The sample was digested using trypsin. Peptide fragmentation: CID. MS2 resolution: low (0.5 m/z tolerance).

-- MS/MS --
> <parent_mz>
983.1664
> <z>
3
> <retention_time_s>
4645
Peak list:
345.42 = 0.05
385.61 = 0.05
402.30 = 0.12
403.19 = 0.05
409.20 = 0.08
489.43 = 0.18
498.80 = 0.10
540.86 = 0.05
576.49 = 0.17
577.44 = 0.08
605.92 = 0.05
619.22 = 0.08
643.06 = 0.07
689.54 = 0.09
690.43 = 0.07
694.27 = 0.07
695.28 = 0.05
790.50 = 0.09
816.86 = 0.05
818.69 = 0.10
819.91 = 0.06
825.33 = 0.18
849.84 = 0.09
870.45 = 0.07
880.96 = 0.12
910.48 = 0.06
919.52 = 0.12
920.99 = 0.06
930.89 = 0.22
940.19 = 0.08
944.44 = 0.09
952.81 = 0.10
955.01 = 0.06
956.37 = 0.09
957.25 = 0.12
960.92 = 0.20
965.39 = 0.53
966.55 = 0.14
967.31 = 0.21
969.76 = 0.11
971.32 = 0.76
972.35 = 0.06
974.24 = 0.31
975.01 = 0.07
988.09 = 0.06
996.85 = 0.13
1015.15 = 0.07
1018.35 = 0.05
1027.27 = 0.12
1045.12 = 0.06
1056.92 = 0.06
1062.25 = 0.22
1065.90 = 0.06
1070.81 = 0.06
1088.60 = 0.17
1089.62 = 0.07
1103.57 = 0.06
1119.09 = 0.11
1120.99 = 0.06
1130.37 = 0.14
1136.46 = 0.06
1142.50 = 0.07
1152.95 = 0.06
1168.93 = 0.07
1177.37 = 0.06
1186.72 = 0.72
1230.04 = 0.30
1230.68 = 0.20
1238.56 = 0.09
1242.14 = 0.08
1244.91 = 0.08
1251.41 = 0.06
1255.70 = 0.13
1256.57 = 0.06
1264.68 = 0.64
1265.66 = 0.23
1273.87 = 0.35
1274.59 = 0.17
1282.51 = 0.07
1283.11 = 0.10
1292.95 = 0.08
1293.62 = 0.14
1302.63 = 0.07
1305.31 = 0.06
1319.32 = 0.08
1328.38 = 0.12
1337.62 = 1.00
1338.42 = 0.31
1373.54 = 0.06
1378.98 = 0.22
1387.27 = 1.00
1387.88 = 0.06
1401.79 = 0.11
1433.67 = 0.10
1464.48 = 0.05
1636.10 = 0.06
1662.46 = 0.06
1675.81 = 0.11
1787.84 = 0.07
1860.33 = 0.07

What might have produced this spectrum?
GEVDPLTIMADQYDLVVNGVELSSGAVR, 0.99

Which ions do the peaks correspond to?
| m/z | ion |
|---|---|
| 402.30 | y4+ |
| 489.43 | y5+ |
| 576.49 | y6+ |
| 577.44 | y6+ M+1 |
| 689.54 | y7+ |
| 818.69 | y8+ |
| 825.33 | b8+ |
| 880.96 | b16++ |
| 930.89 | b17++ |
| 956.37 | b9+ |
| 960.92 | y18++ |
| 974.24 | y10+ |
| 996.85 | y19++ |
| 1062.25 | y20++ |
| 1088.60 | y11+ |
| 1089.62 | y11+ M+1 |
| 1130.37 | b21++ |
| 1142.50 | b11+ |
| 1186.72 | b22++ |
| 1230.04 | b23++ |
| 1264.68 | b24-H2O++ |
| 1273.87 | b24++ |
| 1274.59 | y24++ |
| 1337.62 | b26++ |
| 1387.27 | b27++ |
| 1433.67 | b13+ |

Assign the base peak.
Ion: b26++. m/z: 1337.62. Corresponds to the first 26 residues (GEVDPLTIMADQYDLVVNGVELSSGA), charge 2+.

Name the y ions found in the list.
y4, y5, y6, y7, y8, y10, y11, y18, y19, y20 and y24.